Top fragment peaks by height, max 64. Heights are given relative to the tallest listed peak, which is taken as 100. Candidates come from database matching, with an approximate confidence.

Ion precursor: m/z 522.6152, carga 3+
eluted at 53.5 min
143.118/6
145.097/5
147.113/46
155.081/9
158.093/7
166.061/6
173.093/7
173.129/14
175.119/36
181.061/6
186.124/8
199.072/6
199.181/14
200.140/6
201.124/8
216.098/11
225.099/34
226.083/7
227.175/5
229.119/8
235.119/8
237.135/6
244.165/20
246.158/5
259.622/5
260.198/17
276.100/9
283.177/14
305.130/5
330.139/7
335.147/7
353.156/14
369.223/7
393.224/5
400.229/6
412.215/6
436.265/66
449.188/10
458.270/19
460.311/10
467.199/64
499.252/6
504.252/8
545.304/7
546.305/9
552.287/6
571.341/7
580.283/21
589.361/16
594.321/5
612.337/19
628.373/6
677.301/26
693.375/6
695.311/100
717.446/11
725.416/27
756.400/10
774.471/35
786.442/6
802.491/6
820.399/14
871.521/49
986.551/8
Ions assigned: y1+ = 147.113 | y2+ = 260.198 | y4+ = 460.311 | y5+ = 589.361 | y6+ = 717.446 | y7+ = 774.471 | y8+ = 871.521 | y8++ = 436.265 | y9+ = 986.551 | b2+ = 225.099 | b3+ = 353.156 | b4+ = 467.199 | b5+ = 580.283 | b6+ = 695.311 | y5-H2O+ = 571.341 | b3-H2O+ = 335.147 | b4-H2O+ = 449.188 | b6-H2O+ = 677.301 | a5+ = 552.287 | int. PG = 155.081 | int. SL-CO = 173.129 | int. GK = 186.124 | int. LL-CO = 199.181 | int. SL = 201.124 | int. SQ = 216.098 | int. LL = 227.175 | int. LD = 229.119 | int. PGK = 283.177 | int. SQN = 330.139 | int. PGKE = 412.215 | int. PGKES = 499.252 | int. PGKESL = 612.337
Possible sequences:
1. HSQNLDPGKESLLK: confident
Modified residues: none | Elemental formula: C67H112N20O23 | Theoretical neutral mass: 1564.8209 Da | Explained intensity: 70% | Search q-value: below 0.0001

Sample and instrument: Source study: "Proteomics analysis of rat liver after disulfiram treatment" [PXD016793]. Source species: Rattus norvegicus. Sample conditions: strain: Sprague-Dawley; material: liver; treatment: disulfiram; dose: 100 mg/kg body weight; medium: standard diet; time: 12 weeks. The digesting enzyme was trypsin. Peptides were fragmented with HCD and the spectra were recorded on Q Exactive.